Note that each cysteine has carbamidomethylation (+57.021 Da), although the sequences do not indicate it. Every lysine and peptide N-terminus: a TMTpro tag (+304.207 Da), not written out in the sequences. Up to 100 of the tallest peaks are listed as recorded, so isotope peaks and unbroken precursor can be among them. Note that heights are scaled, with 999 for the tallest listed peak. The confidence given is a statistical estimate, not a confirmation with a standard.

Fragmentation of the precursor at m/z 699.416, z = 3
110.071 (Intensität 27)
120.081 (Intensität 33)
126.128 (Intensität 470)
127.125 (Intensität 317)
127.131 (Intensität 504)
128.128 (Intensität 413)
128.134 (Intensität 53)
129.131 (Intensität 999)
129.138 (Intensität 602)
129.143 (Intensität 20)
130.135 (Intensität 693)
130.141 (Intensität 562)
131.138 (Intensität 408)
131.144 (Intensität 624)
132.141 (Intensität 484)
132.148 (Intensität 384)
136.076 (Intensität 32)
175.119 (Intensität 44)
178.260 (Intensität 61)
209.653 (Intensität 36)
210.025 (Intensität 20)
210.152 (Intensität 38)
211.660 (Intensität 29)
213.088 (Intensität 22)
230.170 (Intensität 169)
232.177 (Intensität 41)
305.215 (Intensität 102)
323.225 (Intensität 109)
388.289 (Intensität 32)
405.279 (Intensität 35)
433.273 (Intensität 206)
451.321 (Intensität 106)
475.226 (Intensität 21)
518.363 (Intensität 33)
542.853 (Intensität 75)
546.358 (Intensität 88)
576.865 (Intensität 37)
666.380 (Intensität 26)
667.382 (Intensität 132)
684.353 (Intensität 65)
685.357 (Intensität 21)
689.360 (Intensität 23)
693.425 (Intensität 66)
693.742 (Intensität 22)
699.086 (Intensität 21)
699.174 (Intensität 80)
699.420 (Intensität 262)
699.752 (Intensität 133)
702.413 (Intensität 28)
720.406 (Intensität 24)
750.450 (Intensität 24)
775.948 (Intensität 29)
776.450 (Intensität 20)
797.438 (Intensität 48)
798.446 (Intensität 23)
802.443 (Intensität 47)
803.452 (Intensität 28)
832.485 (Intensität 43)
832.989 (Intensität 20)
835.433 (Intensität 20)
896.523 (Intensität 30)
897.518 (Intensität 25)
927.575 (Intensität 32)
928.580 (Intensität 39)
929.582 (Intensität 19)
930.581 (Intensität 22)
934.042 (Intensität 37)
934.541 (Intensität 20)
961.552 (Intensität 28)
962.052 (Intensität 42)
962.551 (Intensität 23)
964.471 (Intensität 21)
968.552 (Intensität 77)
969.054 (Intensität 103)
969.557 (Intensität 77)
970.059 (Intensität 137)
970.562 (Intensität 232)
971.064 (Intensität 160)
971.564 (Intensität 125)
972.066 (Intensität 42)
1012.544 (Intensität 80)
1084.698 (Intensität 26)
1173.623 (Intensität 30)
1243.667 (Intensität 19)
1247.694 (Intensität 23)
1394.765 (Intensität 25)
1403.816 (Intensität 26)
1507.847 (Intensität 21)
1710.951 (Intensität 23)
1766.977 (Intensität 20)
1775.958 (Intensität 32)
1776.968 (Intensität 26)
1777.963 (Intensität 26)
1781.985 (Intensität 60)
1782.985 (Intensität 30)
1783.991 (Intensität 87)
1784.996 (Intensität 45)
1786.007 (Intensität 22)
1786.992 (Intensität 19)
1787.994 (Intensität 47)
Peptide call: QIFGFDSNKK
P(correct): 0.99
PTMs: only the fixed ones | Formula: C78[13C]21H157N17[15N]6O25 | Monoisotopic mass: 2095.2248 Da | Bond coverage: 6 of 9 | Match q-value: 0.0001 | Protein: Dysferlin (Dysf, Q9ESD7) | Precursor neutral mass: 2095.226 Da
Peak identities:
* 120.08 = imm(F)
* 126.13 = reporter ion
* 127.13 = reporter ion
* 127.13 = reporter ion
* 128.13 = reporter ion
* 128.13 = reporter ion
* 129.13 = reporter ion
* 129.14 = reporter ion
* 129.14 = reporter ion
* 130.14 = reporter ion
* 130.14 = reporter ion
* 131.14 = reporter ion
* 131.14 = reporter ion
* 132.14 = reporter ion
* 132.15 = reporter ion
* 305.22 = cleaved tag
* 405.28 = a1+
* 433.27 = b1+
* 451.32 = y1+
* 518.36 = a2+
* 542.85 = y4++
* 546.36 = b2+
* 693.43 = b3+
* 693.74 = prec-NH3+++
* 699.42 = prec+++
* 699.75 = prec+++ M+1
* 702.41 = y7++
* 750.45 = b4+
* 775.95 = y8++
* 776.45 = y8++ M+1
* 832.49 = y9++
* 832.99 = y9++ M+1
* 1012.54 = b6+
* 1084.70 = y4+
* 1403.82 = y7+

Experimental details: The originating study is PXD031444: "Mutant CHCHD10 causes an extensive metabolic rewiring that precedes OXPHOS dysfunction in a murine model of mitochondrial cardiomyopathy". Sample species: Mus musculus. Proteins were cut into peptides with trypsin. These are HCD spectra acquired on Orbitrap Fusion Lumos.